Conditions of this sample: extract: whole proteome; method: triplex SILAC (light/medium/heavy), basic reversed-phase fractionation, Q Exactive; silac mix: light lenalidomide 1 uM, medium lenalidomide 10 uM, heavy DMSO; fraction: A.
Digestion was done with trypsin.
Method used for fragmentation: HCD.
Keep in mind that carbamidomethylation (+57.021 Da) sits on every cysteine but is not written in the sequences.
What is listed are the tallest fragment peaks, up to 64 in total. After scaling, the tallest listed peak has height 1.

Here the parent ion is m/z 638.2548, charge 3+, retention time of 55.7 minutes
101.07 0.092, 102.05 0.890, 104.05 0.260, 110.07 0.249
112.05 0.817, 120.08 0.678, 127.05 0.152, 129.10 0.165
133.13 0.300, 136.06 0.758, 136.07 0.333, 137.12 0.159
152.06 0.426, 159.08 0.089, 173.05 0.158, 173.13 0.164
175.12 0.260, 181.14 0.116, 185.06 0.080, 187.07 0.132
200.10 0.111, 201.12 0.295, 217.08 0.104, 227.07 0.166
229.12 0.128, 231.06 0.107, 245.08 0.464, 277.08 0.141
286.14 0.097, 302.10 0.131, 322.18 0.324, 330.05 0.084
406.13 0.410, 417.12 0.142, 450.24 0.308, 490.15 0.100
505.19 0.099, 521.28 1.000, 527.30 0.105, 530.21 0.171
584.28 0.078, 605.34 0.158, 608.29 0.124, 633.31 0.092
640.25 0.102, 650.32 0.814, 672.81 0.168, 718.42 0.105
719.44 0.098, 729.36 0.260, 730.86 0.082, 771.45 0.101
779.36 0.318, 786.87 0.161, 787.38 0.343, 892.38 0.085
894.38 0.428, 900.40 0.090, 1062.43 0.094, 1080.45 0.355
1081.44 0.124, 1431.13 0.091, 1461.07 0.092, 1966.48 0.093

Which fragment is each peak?
101.07,immonium Q
102.05,immonium E
104.05,immonium M
120.08,immonium F
173.05,b2
175.12,y1
286.14,int(DLG)
302.10,b3
322.18,y2
417.12,b4
450.24,y3
521.28,y4
530.21,b5
650.32,y5
779.36,y6
894.38,y7
1062.43,y9-H2O
1080.45,y9

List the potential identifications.
GDEDLGDMGEDEEAQFR
Match probability: 0.99

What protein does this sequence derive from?
EF-hand calcium-binding domain-containing protein 4B (CRACR2A, Q9BSW2), residues 145 to 161.

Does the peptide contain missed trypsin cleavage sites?
None present.

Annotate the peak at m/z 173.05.
m/z 173.05 = b2; the first 2 residues (GD), charge 1+.

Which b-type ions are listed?
b2, b3, b4 and b5.